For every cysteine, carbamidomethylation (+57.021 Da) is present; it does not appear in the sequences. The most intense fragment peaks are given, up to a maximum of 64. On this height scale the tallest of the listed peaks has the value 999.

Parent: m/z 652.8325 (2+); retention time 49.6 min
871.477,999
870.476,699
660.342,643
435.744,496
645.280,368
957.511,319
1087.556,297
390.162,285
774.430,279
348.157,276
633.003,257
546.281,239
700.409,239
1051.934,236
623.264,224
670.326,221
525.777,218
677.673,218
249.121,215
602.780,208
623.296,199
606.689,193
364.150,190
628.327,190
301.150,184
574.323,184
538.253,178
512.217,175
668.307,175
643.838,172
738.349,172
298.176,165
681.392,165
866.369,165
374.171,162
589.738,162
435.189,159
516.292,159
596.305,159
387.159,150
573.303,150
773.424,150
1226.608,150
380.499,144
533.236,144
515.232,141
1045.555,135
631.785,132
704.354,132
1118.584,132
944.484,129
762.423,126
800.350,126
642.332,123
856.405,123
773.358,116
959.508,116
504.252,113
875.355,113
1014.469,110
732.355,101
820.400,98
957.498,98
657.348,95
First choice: AFESPISGNNLR
ID confidence: very strong, 99%
PTMs: none; Chemical formula: C56H89N17O19; Calculated monoisotopic mass: 1303.6521 Da; Intensity explained: 28%; Bonds covered: 6 of 11; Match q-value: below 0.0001; Species: Flavobacterium johnsoniae; Observed mass: 1303.650 Da
Ions assigned:
| m/z | ion |
|---|---|
| 870.476 | y8 |
| 660.342 | y6 |
| 435.744 | y8++ |
| 957.511 | y9 |
| 348.157 | b3 |
| 364.150 | internal-FES |
| 643.838 | precursor-H2O++ |
| 298.176 | internal-SPI |
| 435.189 | b4 |
| 516.292 | y4 |
| 573.303 | y5 |
| 773.424 | y7 |
| 642.332 | y6-H2O |
| 732.355 | b7 |

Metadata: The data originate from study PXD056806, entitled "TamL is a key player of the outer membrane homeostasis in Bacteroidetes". The sample under study is from Flavobacterium johnsoniae. Recorded for this sample: medium: CYE medium. enzyme=trypsin. Source instrument: timsTOF Pro.